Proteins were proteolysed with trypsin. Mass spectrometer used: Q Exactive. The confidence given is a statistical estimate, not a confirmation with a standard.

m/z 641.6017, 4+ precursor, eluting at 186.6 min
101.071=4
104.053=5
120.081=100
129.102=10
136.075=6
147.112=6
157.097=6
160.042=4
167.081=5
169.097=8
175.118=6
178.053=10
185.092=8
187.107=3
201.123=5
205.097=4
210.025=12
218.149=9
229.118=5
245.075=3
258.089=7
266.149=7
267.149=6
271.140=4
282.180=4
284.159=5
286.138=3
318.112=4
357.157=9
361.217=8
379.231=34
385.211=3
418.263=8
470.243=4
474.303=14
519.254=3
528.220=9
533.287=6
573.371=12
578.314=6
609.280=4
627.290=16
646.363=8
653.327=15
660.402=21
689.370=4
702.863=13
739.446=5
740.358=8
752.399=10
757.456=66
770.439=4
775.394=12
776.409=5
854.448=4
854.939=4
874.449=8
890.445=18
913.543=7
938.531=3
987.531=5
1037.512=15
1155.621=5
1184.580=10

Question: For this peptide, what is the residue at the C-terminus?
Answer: Arginine, written R.

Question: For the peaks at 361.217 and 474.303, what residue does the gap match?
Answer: That is a gap of 113.086, so it matches leucine or isoleucine (L/I) (residue mass 113.084).

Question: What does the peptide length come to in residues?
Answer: 23 residues long.

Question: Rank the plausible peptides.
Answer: KKDLFQDLMADVVFGVPSVIVSR
P(correct): 0.99

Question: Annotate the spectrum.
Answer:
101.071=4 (immonium Q)
104.053=5 (immonium M)
120.081=100 (immonium F)
129.102=10 (b2++)
136.075=6 (n/a)
147.112=6 (n/a)
157.097=6 (internal GV)
160.042=4 (n/a)
167.081=5 (internal PS-H2O)
169.097=8 (internal SV-H2O)
175.118=6 (y1)
178.053=10 (n/a)
185.092=8 (internal PS)
187.107=3 (internal SV)
201.123=5 (internal DL-CO)
205.097=4 (internal FG)
210.025=12 (n/a)
218.149=9 (n/a)
229.118=5 (internal DL)
245.075=3 (n/a)
258.089=7 (n/a)
266.149=7 (internal VPS-H2O)
267.149=6 (n/a)
271.140=4 (n/a)
282.180=4 (n/a)
284.159=5 (internal VPS)
286.138=3 (internal ADV)
318.112=4 (internal MAD)
357.157=9 (n/a)
361.217=8 (y3)
379.231=34 (y7++)
385.211=3 (n/a)
418.263=8 (n/a)
470.243=4 (n/a)
474.303=14 (y4)
519.254=3 (n/a)
528.220=9 (n/a)
533.287=6 (n/a)
573.371=12 (y5)
578.314=6 (n/a)
609.280=4 (n/a)
627.290=16 (n/a)
646.363=8 (n/a)
653.327=15 (b11++)
660.402=21 (y6)
689.370=4 (n/a)
702.863=13 (b12++)
739.446=5 (y7-H2O)
740.358=8 (n/a)
752.399=10 (b13++)
757.456=66 (y7)
770.439=4 (n/a)
775.394=12 (n/a)
776.409=5 (n/a)
854.448=4 (b15++)
854.939=4 (n/a)
874.449=8 (n/a)
890.445=18 (n/a)
913.543=7 (y9)
938.531=3 (n/a)
987.531=5 (n/a)
1037.512=15 (n/a)
1155.621=5 (n/a)
1184.580=10 (n/a)
Likely co-fragmented peptide: QAAPC[+57.0215]VLFFDELDSIAK (3+, m/z 641.99): y1 147.112, y2 218.149, b3 271.140, y4 418.263, b5 528.220, b6 627.290, y8 890.445, y9 1037.512, y10 1184.580